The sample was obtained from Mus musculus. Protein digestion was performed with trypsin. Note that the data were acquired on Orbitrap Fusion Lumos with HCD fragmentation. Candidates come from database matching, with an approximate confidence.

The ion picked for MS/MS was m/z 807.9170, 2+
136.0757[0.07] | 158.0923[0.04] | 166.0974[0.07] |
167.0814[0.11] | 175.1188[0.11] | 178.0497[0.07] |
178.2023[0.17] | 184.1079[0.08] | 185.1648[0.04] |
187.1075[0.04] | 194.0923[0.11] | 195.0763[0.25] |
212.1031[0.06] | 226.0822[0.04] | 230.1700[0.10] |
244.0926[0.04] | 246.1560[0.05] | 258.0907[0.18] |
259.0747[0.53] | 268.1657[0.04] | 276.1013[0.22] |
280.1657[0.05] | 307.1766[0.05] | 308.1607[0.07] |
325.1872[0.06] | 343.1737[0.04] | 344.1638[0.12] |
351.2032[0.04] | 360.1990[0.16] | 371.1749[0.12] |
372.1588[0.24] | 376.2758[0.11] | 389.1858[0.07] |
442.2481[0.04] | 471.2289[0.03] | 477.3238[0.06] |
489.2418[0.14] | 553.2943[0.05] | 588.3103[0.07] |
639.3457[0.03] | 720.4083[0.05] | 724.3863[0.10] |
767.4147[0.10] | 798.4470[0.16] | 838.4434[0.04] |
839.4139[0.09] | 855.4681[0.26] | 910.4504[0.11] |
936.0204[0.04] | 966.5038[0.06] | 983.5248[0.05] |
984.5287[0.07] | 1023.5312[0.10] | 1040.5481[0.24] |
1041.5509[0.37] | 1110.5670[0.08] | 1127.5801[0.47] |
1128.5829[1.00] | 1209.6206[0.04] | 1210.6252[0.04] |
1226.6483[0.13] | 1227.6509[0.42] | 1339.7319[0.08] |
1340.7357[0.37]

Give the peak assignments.
y1 175.12, y2 246.16, y3 360.20, y4 489.24, y5 588.31, y7 798.45, y8 855.47, y9 983.52, y10 1040.55, y11 1127.58, y12 1226.65, y13 1339.73, b2 276.10, b3 389.19, y1-NH3 158.09, y3-NH3 343.17, y8-NH3 838.44, y9-NH3 966.50, y10-NH3 1023.53, y12-NH3 1209.62, b2-CH4SO 212.10, b2-H2O 258.09, b2-NH3 259.07, b3-CH4SO 325.19, b3-H2O 371.17, b3-NH3 372.16, b4-NH3 471.23, int(VS) 187.11, int(EN-H2O) 226.08, int(EN) 244.09, int(GPL) 268.17, int(PLVEN) 553.29, y12-NH3 isotope 1210.63

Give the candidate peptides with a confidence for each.
QM[Oxidation]LVSGQGPLVENAR (prob. 0.99)

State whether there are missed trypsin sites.
None present.

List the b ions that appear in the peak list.
b2 and b3.